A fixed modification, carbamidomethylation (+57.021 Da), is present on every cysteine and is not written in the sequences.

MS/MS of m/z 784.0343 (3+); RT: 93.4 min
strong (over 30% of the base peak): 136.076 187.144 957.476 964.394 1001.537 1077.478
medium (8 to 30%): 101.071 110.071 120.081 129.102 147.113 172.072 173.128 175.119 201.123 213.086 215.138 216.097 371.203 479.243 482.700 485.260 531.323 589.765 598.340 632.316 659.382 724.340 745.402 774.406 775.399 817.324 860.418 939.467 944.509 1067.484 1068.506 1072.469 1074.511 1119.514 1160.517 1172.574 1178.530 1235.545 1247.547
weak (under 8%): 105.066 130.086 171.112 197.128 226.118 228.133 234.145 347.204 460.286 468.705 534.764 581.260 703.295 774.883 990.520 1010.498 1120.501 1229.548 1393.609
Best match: [-17.0265]-QYYQHNFLTSQPDLNFHSK
Confidence: 99%
Competing matches: nothing close
Mods: cyclisation to pyroglutamate on the N-terminus | Monoisotopic mass: 2349.0814 Da | Error: -0.2 ppm | Share of listed intensity explained: 68% | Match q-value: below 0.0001 | Observed mass: 2349.081 Da
Matched peaks: imm. Q 101.071 | imm. H 110.071 | imm. F 120.081 | y1-H2O+ 129.102 | y1-NH3+ 130.086 | imm. Y 136.076 | y1+ 147.113 | internal LT-CO 187.144 | internal LT-H2O 197.128 | internal PD 213.086 | internal LT 215.138 | internal SQ 216.097 | internal QP 226.118 | internal LN 228.133 | y2+ 234.145 | y3+ 371.203 | y8++ 479.243 | b7++ 482.700 | y9-NH3++ 534.764 | b9-NH3++ 581.260 | b9++ 589.765 | y5+ 632.316 | internal PDLNFH 724.340 | y6+ 745.402 | b6+ 817.324 | y7+ 860.418 | y8-H2O+ 939.467 | y8+ 957.476 | b7+ 964.394 | y9-NH3+ 1068.506 | b8+ 1077.478 | b9-H2O+ 1160.517 | y10+ 1172.574 | b9+ 1178.530 | b10-H2O+ 1247.547 | b11+ 1393.609

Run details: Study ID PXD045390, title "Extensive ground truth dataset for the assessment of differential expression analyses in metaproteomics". Digestion: trypsin. Fragment spectra were generated by HCD and measured on Orbitrap Exploris 480.